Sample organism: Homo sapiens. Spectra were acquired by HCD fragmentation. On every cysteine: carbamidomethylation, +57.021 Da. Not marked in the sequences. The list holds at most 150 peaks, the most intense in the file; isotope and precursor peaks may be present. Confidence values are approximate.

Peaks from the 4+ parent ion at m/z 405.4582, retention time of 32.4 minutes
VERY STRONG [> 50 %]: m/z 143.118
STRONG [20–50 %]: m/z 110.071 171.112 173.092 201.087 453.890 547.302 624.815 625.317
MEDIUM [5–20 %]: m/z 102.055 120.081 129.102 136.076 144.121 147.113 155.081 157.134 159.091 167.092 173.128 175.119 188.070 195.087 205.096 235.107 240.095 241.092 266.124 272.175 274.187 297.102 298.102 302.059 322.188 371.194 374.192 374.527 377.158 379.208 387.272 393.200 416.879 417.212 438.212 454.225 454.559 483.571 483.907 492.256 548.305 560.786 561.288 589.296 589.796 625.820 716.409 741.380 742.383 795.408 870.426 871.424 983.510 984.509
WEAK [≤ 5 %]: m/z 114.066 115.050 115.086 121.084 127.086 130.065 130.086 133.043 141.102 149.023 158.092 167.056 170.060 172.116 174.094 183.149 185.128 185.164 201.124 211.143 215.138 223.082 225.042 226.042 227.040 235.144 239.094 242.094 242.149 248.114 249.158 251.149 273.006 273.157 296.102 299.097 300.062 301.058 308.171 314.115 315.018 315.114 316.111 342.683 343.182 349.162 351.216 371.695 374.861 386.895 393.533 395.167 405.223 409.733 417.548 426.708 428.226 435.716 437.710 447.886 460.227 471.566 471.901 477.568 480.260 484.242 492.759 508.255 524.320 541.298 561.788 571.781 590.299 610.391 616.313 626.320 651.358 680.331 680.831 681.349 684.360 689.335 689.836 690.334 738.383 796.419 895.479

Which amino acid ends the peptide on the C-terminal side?
Arginine (R)

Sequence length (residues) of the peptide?
Peptide length = 15 residues.

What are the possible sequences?
GLAEAGHLEGHCLVR [0.99]

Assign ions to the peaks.
102.055 immonium E
110.071 immonium H
133.043 immonium C(cam)
143.118 a2
144.121 a2 iso1
157.134 internal-LA-CO
158.092 y1-NH3
167.092 internal-GH-CO
171.112 b2
172.116 b2 iso1
173.092 internal-AE-CO
174.094 internal-AE-CO iso1
175.119 y1
185.128 internal-LA
195.087 internal-GH
201.087 internal-AE
242.149 b3
251.149 internal-HL
266.124 internal-AGH
274.187 y2
308.171 internal-GHL
342.683 y5²⁺
343.182 y5²⁺ iso1
371.194 b4
374.192 y9³⁺
374.527 y9³⁺ iso1
374.861 y9³⁺ iso2
379.208 internal-AGHL
387.272 y3
393.200 y10³⁺
393.533 y10³⁺ iso1
395.167 internal-EAGH
416.879 y11³⁺
417.212 y11³⁺ iso1
417.548 y11³⁺ iso2
426.708 y7-H2O²⁺
435.716 y7²⁺
483.571 y13³⁺
483.907 y13³⁺ iso1
484.242 y13³⁺ iso2
492.256 y8²⁺
492.759 y8²⁺ iso1
547.302 y4
548.305 y4 iso1
560.786 y9²⁺
561.288 y9²⁺ iso1
561.788 y9²⁺ iso2
589.296 y10²⁺
589.796 y10²⁺ iso1
590.299 y10²⁺ iso2
624.815 y11²⁺
625.317 y11²⁺ iso1
625.820 y11²⁺ iso2
626.320 y11²⁺ iso3
680.331 y12-H2O²⁺
680.831 y12-H2O²⁺ iso1
684.360 y5
689.335 y12²⁺
689.836 y12²⁺ iso1
690.334 y12²⁺ iso2
741.380 y6
742.383 y6 iso1
870.426 y7
871.424 y7 iso1
983.510 y8
984.509 y8 iso1

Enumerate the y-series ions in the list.
y1, y2, y3, y4, y5, y6, y7, y8, y9, y10, y11, y12 and y13.

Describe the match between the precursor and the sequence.
With a calculated m/z of 405.4584, the error comes to -0.5 ppm.